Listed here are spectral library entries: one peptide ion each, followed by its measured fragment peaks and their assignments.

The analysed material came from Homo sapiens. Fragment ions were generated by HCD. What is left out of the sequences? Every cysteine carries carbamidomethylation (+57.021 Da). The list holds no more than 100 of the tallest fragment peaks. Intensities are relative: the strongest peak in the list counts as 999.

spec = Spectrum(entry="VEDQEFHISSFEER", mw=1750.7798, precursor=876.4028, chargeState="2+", m_z=[101.07,104.12,109.36,110.07,113.00,120.08,125.26,133.06,136.08,143.88,145.33,166.71,175.12,183.95,192.74,201.12,221.76,223.16,228.14,229.12,244.09,245.08,251.15,258.11,258.32,266.86,285.14,304.16,320.36,343.16,344.15,349.17,354.73,355.13,361.17,369.29,373.14,414.18,444.32,472.21,484.17,502.18,502.75,580.27,601.25,619.28,647.43,656.79,657.26,667.30,695.82,696.32,703.05,703.29,704.83,715.66,748.32,754.34,762.35,790.28,818.37,826.87,857.38,865.83,867.43,885.38,972.87,998.46,1004.48,1011.92,1022.09,1035.58,1059.90,1151.55,1248.31,1280.60,1359.00,1523.67,1698.15,1733.98], intensity=[40,30,27,121,31,51,29,53,57,34,29,68,282,38,28,182,29,88,44,314,187,40,81,43,29,30,82,290,36,42,123,29,34,57,83,31,198,49,31,71,41,52,112,64,109,40,54,33,52,143,47,85,34,33,52,35,39,999,110,32,35,55,112,34,679,191,33,47,702,30,36,39,39,432,33,170,36,68,31,41], label=["imm Q","","","imm H","","imm F","","","","","","","y1","","","a2","","internal HI-28","","b2","internal DQ","internal ED","internal HI","internal QE","","","internal FH","y2","","","b3","","","internal EDQ-18","","","internal EDQ","internal EFH","","b4","","internal EDQE","y8^2+","y4","b5","","","","","y5","y11-18^2+","y11-17^2+","","","y11^2+","","b6","y6","y12^2+","","","y13^2+","a7","","y7","b7","","b8","y8","","","","","y9","","y10","","","",""])
Conf.: 0.99

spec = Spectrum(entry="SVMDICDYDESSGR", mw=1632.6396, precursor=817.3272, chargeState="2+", m_z=[100.02,101.70,102.06,103.10,104.05,106.89,114.09,120.08,129.10,133.04,136.08,137.12,143.12,155.13,159.11,171.11,175.12,177.10,187.11,193.10,201.12,203.07,215.14,221.09,229.12,232.14,243.14,247.07,255.17,259.09,273.13,276.07,279.10,298.14,315.16,316.15,318.15,319.17,331.12,332.16,346.14,358.16,360.16,389.14,397.21,406.21,415.16,429.18,433.17,500.24,517.23,518.27,528.25,535.25,544.70,546.26,554.16,571.27,601.24,620.30,650.27,724.28,725.27,740.83,789.82,790.33,798.34,813.34,872.37,886.41,900.39,910.37,928.36,955.46,978.42,1071.36,1088.39,1091.37,1137.50,1201.47,1299.48,1316.50,1318.53,1319.50,1447.54,1450.55,1455.97], intensity=[11,12,24,11,137,10,16,18,19,23,77,19,44,15,575,18,27,11,574,130,84,13,13,27,71,27,16,221,13,16,52,15,13,18,24,12,49,50,13,26,22,19,81,38,18,134,64,26,318,24,14,59,46,169,51,53,17,18,58,13,181,64,14,43,16,18,64,314,15,19,96,14,411,18,55,74,999,17,20,239,22,357,83,20,213,19,15], label=["","","imm E","","imm M","","","","","imm C(cam)","imm Y","","","","a2","","y1","","b2","","internal DI-28","","","","internal DI","y2","","internal MD","","","","internal CD","internal DY","","","","b3","y3","","","internal VMD","","internal MDI","","","y4","b4-18","","b4","","y5-18","","b5-18","y5","y9^2+","b5","internal CDYD","","y10^2+","","y6","y12^2+","","","","","","y7","","","","","y8","","","y9-17","y9","","","y10","y11-17","y11","","","y12","",""])
Conf.: 0.99

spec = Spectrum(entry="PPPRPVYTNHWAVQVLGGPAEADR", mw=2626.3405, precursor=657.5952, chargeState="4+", m_z=[110.07,116.07,120.08,126.06,127.09,129.10,130.07,130.09,132.08,136.08,141.10,143.12,147.11,155.08,158.09,159.09,169.10,171.11,173.13,175.12,183.11,185.17,187.14,195.11,199.18,200.14,201.12,213.09,213.16,215.14,216.10,221.10,226.08,226.12,228.14,232.14,243.13,244.09,249.10,249.16,255.15,257.14,258.12,267.11,272.17,283.14,284.14,285.13,298.14,320.14,329.66,338.15,357.18,361.18,405.23,433.22,448.27,472.22,472.91,473.24,490.23,516.30,527.29,548.62,561.26,580.31,580.80,644.35,660.34,660.84,672.37,673.35,680.40,708.87,709.36,715.34,726.40,745.40,751.44,755.34,758.40,770.38,772.36,773.90,801.41,813.92,822.43,831.43,864.52,871.97,872.46,885.45,960.47,965.48,977.62,984.52,1022.54,1023.55,1048.64,1073.56], intensity=[222,54,201,61,49,129,65,70,32,170,73,43,94,73,56,238,89,82,41,426,49,74,40,33,113,54,65,34,32,42,39,49,31,51,120,50,34,48,134,78,34,66,47,99,61,43,32,59,33,103,97,83,38,183,33,64,35,33,47,49,234,33,81,31,215,86,73,42,36,38,36,52,42,106,125,211,38,67,81,49,86,73,999,38,41,37,151,41,95,36,51,280,36,45,56,100,36,57,77,36], label=["imm H","","","","internal GP-28","","","","","imm Y","internal PA-28","internal AV-28","","internal GP","y1-17","imm W","internal PA","internal AV","","y1","","internal VL-28","","b2","","internal VQ-28","","","internal VL","","internal TN","","","internal GPA","internal VQ","","","","","","","","internal WA","","","internal GGPA","","","internal PAE","","y6^2+","","","y3","","","b4","y4-18","b12^3+","","y4","","","b14^3+","y5","b10^2+","","","","","","b11^2+","","b12^2+","b12^2+ M+1","y7","","","","y8-17","b13^2+","","y8","","","b14-17^2+","b14^2+","","","b15^2+","b15^2+ M+1","y9","","","","y10","b9","","",""])
Conf.: 0.99

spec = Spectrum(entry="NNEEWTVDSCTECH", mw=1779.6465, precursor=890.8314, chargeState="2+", m_z=[101.07,102.06,110.07,112.08,115.09,120.08,129.07,129.10,130.05,130.07,130.09,133.04,136.08,137.12,143.12,147.11,156.08,158.09,159.08,159.09,167.05,171.08,171.11,173.09,173.13,175.12,181.10,183.11,184.07,185.06,185.09,185.13,187.07,195.04,195.08,199.07,199.11,201.10,201.12,212.07,213.09,215.14,216.10,217.08,226.08,227.07,227.10,229.09,229.12,231.10,232.14,240.10,240.13,241.08,244.09,245.08,254.08,259.09,283.10,283.14,286.17,288.20,296.09,298.10,301.12,303.13,316.11,323.10,324.08,334.11,341.11,347.17,355.12,358.13,373.14,391.13,425.13,427.14,442.16,445.15,453.12,460.15,460.25,470.15,487.18,546.20,593.19,687.38,706.22,793.26,802.39,908.28,909.29,949.43,1007.35,1090.38,1108.40,1135.49,1294.48,1295.47], intensity=[100,340,295,89,53,245,109,357,72,136,113,109,532,116,77,167,630,80,127,417,108,87,113,86,121,417,95,112,302,116,82,113,251,185,56,161,119,110,357,604,129,83,56,93,55,59,85,999,178,195,410,54,94,256,203,244,88,254,58,87,86,108,59,273,56,96,715,100,247,94,517,168,118,684,188,101,57,169,103,210,98,54,89,194,258,267,92,149,125,394,104,462,217,58,298,98,378,107,153,153], label=["","imm E","imm H","","","","","","","","","imm C(cam)","","","","","y1","","","imm W","","","","","internal TV-28","","","internal TV-18","","","","","","","","","","a2","internal TV","b2-17","internal TE-18","","internal NE-28","","internal NE-18","","","b2","","internal TE","","","","internal EE-18","internal NE","","","internal EE","","","","","","y2-18","","","y2","","","","b3-17","","internal NEE-18","b3","internal NEE","internal CTE","","y3-18","","y3","","","","b4-17","b4","y4","","","y5","y6","","y7","","","y8","y9-18","y9","","y10",""])
Conf.: 0.99